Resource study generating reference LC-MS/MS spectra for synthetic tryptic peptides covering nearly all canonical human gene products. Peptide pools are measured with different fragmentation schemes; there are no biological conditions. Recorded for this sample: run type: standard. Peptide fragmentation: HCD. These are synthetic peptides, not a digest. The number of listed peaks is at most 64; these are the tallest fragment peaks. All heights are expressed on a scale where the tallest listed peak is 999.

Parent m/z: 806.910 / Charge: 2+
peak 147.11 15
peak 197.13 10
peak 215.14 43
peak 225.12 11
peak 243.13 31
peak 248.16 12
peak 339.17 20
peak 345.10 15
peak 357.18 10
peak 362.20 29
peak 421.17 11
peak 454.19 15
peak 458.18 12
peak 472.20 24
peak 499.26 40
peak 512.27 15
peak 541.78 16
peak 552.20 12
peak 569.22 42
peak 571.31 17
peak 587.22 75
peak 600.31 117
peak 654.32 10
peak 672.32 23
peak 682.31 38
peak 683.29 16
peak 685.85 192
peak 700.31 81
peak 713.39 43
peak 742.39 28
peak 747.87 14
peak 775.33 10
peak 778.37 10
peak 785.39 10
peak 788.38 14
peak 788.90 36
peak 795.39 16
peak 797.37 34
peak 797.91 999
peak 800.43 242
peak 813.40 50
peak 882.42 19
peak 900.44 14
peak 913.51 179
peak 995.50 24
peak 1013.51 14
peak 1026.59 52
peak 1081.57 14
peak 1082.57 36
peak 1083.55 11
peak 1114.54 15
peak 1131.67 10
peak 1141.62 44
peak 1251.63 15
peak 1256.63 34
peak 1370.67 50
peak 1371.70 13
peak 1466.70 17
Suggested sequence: EINDDIISITHNTK
Chance of being right: 99%
PTMs: none
Molecular formula: C68H113N19O26
Calculated mass: 1611.8104 Da
Explained intensity: 90%
Backbone bonds with an ion: 13 of 13
Measured neutral mass: 1611.805 Da
What each peak is:
| m/z | ion |
|---|---|
| 147.11 | y1 |
| 248.16 | y2 |
| 362.20 | y3 |
| 499.26 | y4 |
| 600.31 | y5 |
| 713.39 | y6 |
| 800.43 | y7 |
| 913.51 | y8 |
| 1026.59 | y9 |
| 1141.62 | y10 |
| 571.31 | y10(2+) |
| 1256.63 | y11 |
| 1370.67 | y12 |
| 685.85 | y12(2+) |
| 742.39 | y13(2+) |
| 243.13 | b2 |
| 357.18 | b3 |
| 472.20 | b4 |
| 587.22 | b5 |
| 700.31 | b6 |
| 813.40 | b7 |
| 900.44 | b8 |
| 1013.51 | b9 |
| 1251.63 | b11 |
| 1466.70 | b13 |
| 225.12 | b2-H2O |
| 339.17 | b3-H2O |
| 454.19 | b4-H2O |
| 569.22 | b5-H2O |
| 682.31 | b6-H2O |
| 683.29 | b6-NH3 |
| 795.39 | b7-H2O |
| 882.42 | b8-H2O |
| 995.50 | b9-H2O |
| 215.14 | a2 |
| 672.32 | a6 |
| 797.91 | prec-H2O(2+) |
| 345.10 | int. NDD |
| 458.18 | int. INDD |